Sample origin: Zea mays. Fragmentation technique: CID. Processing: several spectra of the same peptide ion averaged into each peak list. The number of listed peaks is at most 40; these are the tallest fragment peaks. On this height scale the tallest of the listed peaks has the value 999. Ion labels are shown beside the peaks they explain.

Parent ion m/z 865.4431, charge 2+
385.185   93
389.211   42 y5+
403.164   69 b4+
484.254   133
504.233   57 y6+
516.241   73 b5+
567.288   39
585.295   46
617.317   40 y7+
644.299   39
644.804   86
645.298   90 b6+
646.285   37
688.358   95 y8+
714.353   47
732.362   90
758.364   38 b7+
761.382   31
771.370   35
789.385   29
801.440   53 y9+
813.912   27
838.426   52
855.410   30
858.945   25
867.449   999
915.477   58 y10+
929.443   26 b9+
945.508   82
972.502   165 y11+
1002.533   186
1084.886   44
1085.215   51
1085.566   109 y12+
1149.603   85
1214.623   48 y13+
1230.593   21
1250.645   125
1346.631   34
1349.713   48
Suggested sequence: EAMALELGNIAIDGAGGK
Match probability: 99%
PTMs: none
Theoretical neutral mass: 1728.8716 Da
Intensity explained: 28%
Residues whose order the peaks leave open: E1-A4, G14-K18